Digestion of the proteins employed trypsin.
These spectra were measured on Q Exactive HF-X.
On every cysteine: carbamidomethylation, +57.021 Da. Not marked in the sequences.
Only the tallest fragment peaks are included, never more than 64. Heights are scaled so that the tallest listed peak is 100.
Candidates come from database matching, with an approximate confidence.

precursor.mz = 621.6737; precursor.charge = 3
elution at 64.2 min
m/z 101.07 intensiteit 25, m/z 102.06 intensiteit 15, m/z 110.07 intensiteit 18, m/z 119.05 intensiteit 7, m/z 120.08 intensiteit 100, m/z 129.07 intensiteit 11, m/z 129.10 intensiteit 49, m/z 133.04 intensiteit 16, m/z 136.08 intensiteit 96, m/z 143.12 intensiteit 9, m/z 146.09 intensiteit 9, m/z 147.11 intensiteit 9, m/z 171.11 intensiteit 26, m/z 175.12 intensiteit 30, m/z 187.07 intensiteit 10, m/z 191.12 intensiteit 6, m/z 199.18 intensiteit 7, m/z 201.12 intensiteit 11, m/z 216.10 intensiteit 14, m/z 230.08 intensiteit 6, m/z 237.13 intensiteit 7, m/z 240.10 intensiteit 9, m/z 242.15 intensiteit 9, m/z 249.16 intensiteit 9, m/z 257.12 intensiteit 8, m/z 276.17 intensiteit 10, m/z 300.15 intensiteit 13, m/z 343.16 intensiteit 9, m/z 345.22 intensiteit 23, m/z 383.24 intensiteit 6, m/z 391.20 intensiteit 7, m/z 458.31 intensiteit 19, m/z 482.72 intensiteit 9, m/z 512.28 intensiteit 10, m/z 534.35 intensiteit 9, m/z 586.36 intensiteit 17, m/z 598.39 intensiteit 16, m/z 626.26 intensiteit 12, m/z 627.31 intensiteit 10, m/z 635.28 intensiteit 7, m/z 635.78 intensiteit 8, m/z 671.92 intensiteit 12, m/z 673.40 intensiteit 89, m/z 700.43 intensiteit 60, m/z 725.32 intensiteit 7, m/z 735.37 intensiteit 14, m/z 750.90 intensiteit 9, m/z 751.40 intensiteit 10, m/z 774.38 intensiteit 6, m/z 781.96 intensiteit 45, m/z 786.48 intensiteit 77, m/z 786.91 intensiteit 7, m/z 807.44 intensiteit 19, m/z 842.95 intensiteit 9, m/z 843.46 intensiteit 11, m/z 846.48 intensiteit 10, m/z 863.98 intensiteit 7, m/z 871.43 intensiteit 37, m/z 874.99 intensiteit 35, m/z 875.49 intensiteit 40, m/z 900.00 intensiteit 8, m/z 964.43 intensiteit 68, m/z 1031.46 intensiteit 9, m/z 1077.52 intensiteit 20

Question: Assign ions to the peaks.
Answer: 175.12 [y1], 345.22 [y3], 458.31 [y4], 586.36 [y5], 673.40 [y6], 786.48 [y7], 735.37 [b6], 964.43 [b8], 482.72 [b8^2+], 1077.52 [b9], 343.16 [internal LND], 101.07 [immonium Q], 102.06 [immonium E], 136.08 [immonium Y]

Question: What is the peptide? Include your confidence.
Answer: KSNYELNDILSQLGIR [confident, 99%]

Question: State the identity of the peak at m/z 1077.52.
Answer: The ion observed at m/z 1077.52 is b9. It represents the first 9 residues (KSNYELNDI), charge 1+.

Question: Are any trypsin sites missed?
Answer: Yes, 1: after K1.

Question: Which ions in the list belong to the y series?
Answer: y1, y3, y4, y5, y6 and y7.

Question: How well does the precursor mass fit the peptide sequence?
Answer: With a calculated m/z of 621.6705, the error comes to +5.1 ppm.